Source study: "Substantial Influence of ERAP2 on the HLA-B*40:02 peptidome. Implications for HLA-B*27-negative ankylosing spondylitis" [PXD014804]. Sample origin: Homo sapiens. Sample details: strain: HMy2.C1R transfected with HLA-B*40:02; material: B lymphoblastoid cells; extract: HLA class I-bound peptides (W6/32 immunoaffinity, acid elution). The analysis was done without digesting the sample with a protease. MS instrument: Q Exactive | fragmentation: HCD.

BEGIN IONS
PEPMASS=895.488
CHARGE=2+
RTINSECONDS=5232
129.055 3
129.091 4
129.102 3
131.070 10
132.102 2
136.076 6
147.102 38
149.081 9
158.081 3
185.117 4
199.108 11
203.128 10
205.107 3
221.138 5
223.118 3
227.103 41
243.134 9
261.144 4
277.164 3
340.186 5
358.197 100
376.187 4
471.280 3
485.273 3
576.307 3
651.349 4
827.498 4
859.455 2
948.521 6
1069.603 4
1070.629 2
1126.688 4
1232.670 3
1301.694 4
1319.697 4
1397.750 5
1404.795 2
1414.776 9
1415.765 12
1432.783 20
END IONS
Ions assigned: {"y1": 132.102, "imm(Y)": 136.076, "internal PE-CO": 199.108, "internal PE": 227.103, "y2-H2O": 243.134, "y2": 261.144, "y3-H2O": 340.186, "y3": 358.197, "y4": 471.280, "b5": 485.273, "b12-H2O²⁺": 651.349, "b8": 827.498, "b10": 1069.603, "b11": 1232.670, "b12-H2O": 1301.694, "b12": 1319.697, "a13": 1404.795, "b13-H2O": 1414.776, "b13-NH3": 1415.765, "b13": 1432.783}
What it could be:
1) VSANLKTLNQYSIPEI (secure, 99%)
Modified residues: none; Elemental formula: C80H132N20O26; Intensity explained: 67%; Bond coverage: 8 of 15; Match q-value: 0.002; From protein: Carbohydrate sulfotransferase 11 (CHST11, Q9NPF2); Neutral mass: 1788.961 Da; Order taken from the database: V1-L5, K6-L8, N9-Q10